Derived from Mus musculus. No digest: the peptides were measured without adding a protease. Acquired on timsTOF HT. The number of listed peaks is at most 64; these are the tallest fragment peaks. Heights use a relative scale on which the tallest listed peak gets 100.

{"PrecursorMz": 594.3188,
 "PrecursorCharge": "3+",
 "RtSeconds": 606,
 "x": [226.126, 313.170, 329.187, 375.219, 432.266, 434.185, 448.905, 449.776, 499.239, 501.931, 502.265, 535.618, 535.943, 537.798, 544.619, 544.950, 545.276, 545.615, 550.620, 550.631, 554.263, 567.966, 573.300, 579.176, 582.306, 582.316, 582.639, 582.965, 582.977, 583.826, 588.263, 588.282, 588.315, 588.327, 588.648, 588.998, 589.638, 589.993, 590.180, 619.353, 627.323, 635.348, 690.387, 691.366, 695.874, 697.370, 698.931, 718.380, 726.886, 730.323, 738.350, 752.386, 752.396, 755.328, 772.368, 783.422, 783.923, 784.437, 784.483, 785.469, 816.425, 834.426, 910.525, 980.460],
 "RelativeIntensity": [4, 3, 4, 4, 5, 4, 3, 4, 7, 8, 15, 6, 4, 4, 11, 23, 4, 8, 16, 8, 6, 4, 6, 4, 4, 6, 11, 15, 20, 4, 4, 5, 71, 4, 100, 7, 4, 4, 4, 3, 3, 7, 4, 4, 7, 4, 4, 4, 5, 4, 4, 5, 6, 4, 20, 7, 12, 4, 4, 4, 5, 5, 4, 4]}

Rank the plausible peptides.
QSLAKKQPQPYHNEL (prob. 99%)

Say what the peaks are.
588.648 p-NH3+++; 588.315 p-H2O+++; 772.368 y6+; 783.923 y13++ 13C; 499.239 y8++; 783.422 y13++; 635.348 b11++; 554.263 y9-H2O++; 726.886 y12++; 752.386 b13-NH3++; 816.425 b14-H2O++; 432.266 b8-H2O++; 691.366 y11++; 784.483 b7+; 980.460 y8-NH3+; 329.187 b3+; 755.328 y6-NH3+; 718.380 y12-NH3++; 627.323 y10++

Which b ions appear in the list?
b3, b7 and b11.

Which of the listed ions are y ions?
y6, y8, y10, y11, y12 and y13.